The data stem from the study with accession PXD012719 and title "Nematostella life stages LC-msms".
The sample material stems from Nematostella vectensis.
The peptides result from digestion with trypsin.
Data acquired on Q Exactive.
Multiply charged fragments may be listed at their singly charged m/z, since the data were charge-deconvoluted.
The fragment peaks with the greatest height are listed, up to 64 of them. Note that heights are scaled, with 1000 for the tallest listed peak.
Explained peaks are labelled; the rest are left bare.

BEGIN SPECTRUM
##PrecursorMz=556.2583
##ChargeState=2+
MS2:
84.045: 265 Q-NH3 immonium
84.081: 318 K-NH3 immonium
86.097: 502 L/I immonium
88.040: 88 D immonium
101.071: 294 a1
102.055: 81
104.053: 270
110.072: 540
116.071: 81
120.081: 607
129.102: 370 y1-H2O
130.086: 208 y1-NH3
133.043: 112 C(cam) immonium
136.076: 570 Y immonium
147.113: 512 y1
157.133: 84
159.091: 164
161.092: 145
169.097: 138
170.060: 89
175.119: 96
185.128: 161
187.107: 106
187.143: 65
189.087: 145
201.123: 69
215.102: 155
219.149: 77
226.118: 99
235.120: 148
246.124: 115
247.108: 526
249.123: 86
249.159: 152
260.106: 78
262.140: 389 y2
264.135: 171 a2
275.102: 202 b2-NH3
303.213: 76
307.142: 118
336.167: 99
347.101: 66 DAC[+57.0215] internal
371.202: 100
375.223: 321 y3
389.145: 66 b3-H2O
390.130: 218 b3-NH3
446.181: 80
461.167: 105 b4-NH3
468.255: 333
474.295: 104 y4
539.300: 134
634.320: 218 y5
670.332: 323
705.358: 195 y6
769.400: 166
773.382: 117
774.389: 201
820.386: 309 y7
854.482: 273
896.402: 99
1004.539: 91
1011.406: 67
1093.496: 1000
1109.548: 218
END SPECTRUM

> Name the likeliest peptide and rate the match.
QYDAC[+57.0215]VLDK, 99%